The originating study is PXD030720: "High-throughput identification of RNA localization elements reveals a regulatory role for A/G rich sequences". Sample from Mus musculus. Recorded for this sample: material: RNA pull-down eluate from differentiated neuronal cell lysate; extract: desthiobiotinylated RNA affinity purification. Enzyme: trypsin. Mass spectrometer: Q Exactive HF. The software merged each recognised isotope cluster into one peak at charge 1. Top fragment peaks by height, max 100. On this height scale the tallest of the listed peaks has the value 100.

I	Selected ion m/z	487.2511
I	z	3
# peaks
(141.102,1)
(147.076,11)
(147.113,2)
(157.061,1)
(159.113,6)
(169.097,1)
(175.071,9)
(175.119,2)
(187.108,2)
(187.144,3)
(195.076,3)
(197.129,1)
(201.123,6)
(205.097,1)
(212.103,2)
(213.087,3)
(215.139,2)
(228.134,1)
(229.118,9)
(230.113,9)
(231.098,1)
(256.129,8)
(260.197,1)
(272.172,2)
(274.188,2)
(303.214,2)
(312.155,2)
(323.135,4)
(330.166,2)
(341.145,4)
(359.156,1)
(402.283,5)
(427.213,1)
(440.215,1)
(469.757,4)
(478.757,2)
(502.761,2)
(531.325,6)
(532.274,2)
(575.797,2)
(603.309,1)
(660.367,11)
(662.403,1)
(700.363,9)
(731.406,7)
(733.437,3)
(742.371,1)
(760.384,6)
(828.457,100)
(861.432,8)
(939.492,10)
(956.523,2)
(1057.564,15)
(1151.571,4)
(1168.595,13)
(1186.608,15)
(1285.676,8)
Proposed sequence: SSVETQPAEEVRK (99%)
PTMs: none
Elemental formula: C60H102N18O24
Precursor error: +0.0 ppm
Matched intensity: 81%
Cleavages seen: 11 of 12
Precursor neutral mass: 1458.731 Da
Order not shown by the fragments: none
Annotated peaks: 147.113 (y1 +K); 303.214 (y2 +R); 402.283 (y3 +V); 531.325 (y4 +E); 660.367 (y5 +E); 731.406 (y6 +A); 828.457 (y7 +P); 956.523 (y8 +Q); 478.757 (y8^2); 1057.564 (y9 +T); 1186.608 (y10 +E); 1285.676 (y11 +V); 175.071 (b2 +SS); 939.492 (y8-NH3); 469.757 (y8-H2O^2); 1168.595 (y10-H2O); 157.061 (b2-H2O); 256.129 (b3-H2O); 147.076 (a2); 141.102 (PA-CO internal); 159.113 (SV-CO internal); 169.097 (PA internal); 187.108 (SV internal); 201.123 (VE-CO internal); 212.103 (TQ-H2O internal); 213.087 (ET-H2O internal); 229.118 (VE internal); 230.113 (TQ internal); 231.098 (ET internal); 312.155 (VET-H2O internal); 330.166 (VET internal); 341.145 (ETQ-H2O internal); 359.156 (ETQ internal)